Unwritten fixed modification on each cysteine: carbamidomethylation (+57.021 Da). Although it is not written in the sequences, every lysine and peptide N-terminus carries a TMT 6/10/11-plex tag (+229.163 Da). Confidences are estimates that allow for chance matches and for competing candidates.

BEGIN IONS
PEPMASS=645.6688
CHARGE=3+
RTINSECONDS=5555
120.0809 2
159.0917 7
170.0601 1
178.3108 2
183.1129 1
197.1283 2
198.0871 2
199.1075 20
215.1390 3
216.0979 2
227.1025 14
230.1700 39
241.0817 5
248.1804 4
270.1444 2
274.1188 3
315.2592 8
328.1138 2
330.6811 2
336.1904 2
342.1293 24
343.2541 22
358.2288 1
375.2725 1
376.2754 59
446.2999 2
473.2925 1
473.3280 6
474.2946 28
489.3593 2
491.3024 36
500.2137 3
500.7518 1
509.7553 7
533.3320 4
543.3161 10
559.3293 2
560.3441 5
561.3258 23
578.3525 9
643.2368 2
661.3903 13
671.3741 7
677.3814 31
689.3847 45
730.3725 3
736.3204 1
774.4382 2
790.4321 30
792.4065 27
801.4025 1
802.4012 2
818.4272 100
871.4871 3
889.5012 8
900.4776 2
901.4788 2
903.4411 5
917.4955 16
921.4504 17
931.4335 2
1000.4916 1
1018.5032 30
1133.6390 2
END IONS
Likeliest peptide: LMSQEVPEDWDK
ID confidence: almost certain
Mods: only the fixed ones
Molecular formula: C80[13C]8H137N17[15N]2O27S
Precursor error: -0.8 ppm
Backbone bonds with an ion: 11 of 11
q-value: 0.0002
Protein's organism: Mus musculus
Peptide ends: one end was not made by the enzyme
Order not fixed by the main ion series: none
Peak labels:
159.0917 → immonium W
197.1283 → internal VP
198.0871 → internal SQ-H2O
199.1075 → internal PE-CO
216.0979 → internal SQ
227.1025 → internal PE
230.1700 → intact tag
315.2592 → a1
330.6811 → y3-NH3++
342.1293 → internal PED
343.2541 → b1
376.2754 → y1
446.2999 → a2
473.2925 → y2-H2O
474.2946 → b2
491.3024 → y2
500.7518 → y6-H2O++
509.7553 → y6++
533.3320 → a3
543.3161 → b3-H2O
561.3258 → b3
643.2368 → internal PEDWD
661.3903 → a4
671.3741 → b4-H2O
677.3814 → y3
689.3847 → b4
790.4321 → a5
792.4065 → y4
801.4025 → b5-NH3
818.4272 → b5
889.5012 → a6
900.4776 → b6-NH3
901.4788 → b6-NH3 isotope
903.4411 → y5-H2O
917.4955 → b6
921.4504 → y5
1000.4916 → y6-H2O
1018.5032 → y6

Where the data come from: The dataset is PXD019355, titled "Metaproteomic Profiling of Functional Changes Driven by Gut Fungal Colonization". The biological material was derived from Mus musculus. Experimental condition: material: jejunal tissue. Digestion of the proteins employed trypsin. How were the spectra acquired? On Orbitrap Fusion Lumos, using HCD.